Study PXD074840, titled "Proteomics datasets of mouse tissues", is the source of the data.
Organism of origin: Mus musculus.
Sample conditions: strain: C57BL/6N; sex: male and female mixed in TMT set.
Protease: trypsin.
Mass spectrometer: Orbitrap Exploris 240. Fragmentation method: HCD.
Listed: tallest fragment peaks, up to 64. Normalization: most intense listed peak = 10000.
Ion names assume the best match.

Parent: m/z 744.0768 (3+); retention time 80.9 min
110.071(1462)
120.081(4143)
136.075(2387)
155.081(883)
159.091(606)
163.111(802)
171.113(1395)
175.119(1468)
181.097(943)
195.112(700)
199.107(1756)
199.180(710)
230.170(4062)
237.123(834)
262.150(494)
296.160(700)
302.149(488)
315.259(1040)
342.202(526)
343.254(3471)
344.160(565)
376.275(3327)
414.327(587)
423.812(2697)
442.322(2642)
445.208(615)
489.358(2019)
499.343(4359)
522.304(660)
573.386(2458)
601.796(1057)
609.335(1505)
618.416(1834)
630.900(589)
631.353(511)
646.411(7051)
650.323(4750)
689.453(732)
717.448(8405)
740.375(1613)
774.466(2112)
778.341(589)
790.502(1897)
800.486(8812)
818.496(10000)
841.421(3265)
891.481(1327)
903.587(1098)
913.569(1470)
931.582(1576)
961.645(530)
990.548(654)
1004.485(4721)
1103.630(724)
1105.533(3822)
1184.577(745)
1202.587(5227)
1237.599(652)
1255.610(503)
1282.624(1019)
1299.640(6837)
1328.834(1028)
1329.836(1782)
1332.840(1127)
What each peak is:
ion	m/z
y(1)	175.119
y(2)	262.150
y(4)	522.304
y(5)	609.335
y(6)	740.375
y(7)	841.421
y(8)	1004.485
y(9)	1105.533
y(10)	1202.587
y(10)^2	601.796
y(11)	1299.640
y(11)^2	650.323
b(1)	343.254
b(2)	442.322
b(3)	499.343
b(4)	646.411
b(5)	717.448
b(6)	818.496
b(7)	931.582
y(10)-18	1184.577
b(6)-18	800.486
b(7)-18	913.569
a(1)	315.259
a(2)	414.327
a(4)	618.416
a(5)	689.453
a(6)	790.502
a(7)	903.587
int PT-28	171.113
int PT-18	181.097
int PP	195.112
int PT	199.107
int PPT	296.160
imm. F	120.081
imm. Y	136.075
cleaved tag	230.170
Proposed sequence: [TMT6plex]-LVGFATIPPTYTMSFLSR 0.99
Mods: a TMT 6/10/11-plex tag on the N-terminus
Intensity explained: 77%
Measured neutral mass: 2229.209 Da
Order not shown by the fragments: F15-L16